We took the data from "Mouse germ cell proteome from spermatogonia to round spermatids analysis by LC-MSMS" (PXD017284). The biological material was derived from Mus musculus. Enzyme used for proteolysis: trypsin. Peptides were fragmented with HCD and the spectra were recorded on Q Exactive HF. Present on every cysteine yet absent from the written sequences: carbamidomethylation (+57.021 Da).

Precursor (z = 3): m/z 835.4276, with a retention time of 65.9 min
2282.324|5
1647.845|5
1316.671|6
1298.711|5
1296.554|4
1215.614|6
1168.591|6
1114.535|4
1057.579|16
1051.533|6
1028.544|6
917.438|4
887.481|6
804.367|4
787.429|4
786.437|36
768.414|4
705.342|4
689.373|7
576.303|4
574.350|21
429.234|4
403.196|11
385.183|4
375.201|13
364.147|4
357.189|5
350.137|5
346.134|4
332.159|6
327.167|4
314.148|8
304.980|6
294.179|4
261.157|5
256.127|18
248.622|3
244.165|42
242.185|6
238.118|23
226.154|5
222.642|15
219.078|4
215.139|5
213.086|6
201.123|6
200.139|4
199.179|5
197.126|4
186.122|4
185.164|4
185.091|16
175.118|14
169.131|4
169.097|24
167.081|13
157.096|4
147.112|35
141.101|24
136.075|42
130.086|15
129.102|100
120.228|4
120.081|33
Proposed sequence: APSFPAASQPHDIQGITPN[Deamidated]GLGSLK
Match confidence: 0.90
Runners-up: none in contention
PTMs: deamidation on N19; Molecular formula: C111H174N30O36; Calculated monoisotopic mass: 2503.2707 Da; Mass error: -3.9 ppm; Matched intensity: 68%; Protein's organism: Mus musculus; Neutral mass: 2503.261 Da; Order not shown by the fragments: A1-P2, P5-Q9, P10-D12, I13-Q14, G15-I16, G20-L24
Interpreted peaks:
ion	m/z
imm F	120.081
y1-H2O	129.102
y1-NH3	130.086
a2	141.101
y1	147.112
int. PS-CO	157.096
int. PS-H2O	167.081
b2	169.097
int. PS	185.091
int. IT-H2O	197.126
int. SL	201.123
int. PN[Deamidated]	213.086
int. IT	215.139
b3-H2O	238.118
y2-H2O	242.185
b3	256.127
int. PSF-H2O	314.148
int. PSF	332.159
a4	375.201
b4-H2O	385.183
b4	403.196
y6	574.350
y7	689.373
y8-H2O	768.414
y8	786.437
y9	887.481
y21++	1051.533
y11	1057.579
b23-NH3++	1114.535
y23++	1168.591
y13	1298.711
y16	1647.845